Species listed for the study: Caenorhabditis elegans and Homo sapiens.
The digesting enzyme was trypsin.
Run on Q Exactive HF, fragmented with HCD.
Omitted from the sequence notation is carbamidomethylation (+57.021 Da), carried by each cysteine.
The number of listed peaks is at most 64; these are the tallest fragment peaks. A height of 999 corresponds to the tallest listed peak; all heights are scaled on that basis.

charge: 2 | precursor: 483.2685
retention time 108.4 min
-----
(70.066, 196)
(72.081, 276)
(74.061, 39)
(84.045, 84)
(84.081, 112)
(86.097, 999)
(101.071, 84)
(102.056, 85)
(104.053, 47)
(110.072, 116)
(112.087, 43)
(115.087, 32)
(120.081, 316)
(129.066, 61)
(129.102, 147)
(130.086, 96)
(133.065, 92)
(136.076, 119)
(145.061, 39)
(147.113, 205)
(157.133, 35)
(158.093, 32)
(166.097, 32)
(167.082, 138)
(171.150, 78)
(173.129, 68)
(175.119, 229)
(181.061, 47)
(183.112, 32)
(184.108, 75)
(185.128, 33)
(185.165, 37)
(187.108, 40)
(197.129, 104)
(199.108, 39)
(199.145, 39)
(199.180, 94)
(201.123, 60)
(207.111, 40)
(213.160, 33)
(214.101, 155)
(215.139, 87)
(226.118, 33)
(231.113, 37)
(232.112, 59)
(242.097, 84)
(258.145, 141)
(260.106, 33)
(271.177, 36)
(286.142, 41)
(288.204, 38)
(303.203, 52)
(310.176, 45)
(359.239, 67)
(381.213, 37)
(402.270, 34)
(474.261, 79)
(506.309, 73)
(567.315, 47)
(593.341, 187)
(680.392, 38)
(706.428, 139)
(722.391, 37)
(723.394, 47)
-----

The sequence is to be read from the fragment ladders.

The precursor ion (m/z 483.2685, charge 2+) has a neutral mass of 964.522 Da.

y ladder, read from the C-terminal end, beginning with water plus a proton (19.018):
y1 175.119: +156.101 = R
y2 288.204: +113.085 = L/I
y3 359.239: +71.035 = A
y4 506.309: +147.070 = F
y5 593.341: +87.032 = S
y6 706.428: +113.087 = L/I
Delta mass, final y ion to intact peptide (MH+): 259.10 = a gap that could be C(+57.02) + V, or M + Q

Result: <gap 259.10>LSFALR, incomplete where a mass is shown. L = Leu or Ile.

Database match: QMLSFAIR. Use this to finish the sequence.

The gap of 259.10 is QM, calculated 259.099.
Total: 964.516 Da calculated, 964.522 Da from the precursor.

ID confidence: 99%
Annotation: 175.119 (y1); 288.204 (y2); 359.239 (y3); 506.309 (y4); 593.341 (y5); 706.428 (y6); 260.106 (b2); 158.093 (y1-NH3); 271.177 (y2-NH3); 242.097 (b2-H2O); 101.071 (a1); 232.112 (a2); 474.261 (precursor-H2O 2+); 157.133 (internal AI-CO); 173.129 (internal LS-CO); 183.112 (internal LS-H2O); 185.128 (internal AI); 201.123 (internal LS); 84.045 (imm Q-NH3); 86.097 (imm L/I); 104.053 (imm M); 112.087 (imm R-NH3); 120.081 (imm F)